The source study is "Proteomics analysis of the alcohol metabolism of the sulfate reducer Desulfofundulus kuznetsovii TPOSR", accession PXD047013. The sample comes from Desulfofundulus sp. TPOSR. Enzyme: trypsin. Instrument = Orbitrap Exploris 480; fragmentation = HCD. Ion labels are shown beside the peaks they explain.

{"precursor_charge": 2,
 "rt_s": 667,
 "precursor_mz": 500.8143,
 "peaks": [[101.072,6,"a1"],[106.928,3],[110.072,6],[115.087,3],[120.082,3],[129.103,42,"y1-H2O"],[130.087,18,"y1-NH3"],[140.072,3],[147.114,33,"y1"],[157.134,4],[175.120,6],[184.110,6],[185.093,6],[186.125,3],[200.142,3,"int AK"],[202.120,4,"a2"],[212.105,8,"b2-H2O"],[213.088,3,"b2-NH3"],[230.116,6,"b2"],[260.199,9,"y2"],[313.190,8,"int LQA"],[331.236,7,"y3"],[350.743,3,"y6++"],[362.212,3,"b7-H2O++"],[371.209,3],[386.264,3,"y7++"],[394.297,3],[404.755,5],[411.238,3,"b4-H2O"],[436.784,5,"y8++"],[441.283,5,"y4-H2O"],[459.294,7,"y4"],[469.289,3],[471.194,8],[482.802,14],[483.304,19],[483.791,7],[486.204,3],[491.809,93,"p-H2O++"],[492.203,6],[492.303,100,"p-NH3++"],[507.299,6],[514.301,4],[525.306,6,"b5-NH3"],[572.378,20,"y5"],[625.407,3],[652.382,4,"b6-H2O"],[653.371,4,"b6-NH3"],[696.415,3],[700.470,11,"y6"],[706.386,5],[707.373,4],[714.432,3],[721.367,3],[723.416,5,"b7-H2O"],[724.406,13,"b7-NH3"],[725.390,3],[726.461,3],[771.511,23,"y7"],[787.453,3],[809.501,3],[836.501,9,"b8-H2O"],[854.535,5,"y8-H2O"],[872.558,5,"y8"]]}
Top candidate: QTAKLQALK, confident, 99%
Formula: C44H81N13O13
Calculated monoisotopic mass: 999.6077 Da
Mass error: +6.4 ppm
Protein: methylmalonyl-CoA mutase (SAMN02745219_00420, A0A1M6BJS7)
Protein positions: 489-497
Order not shown by the fragments: none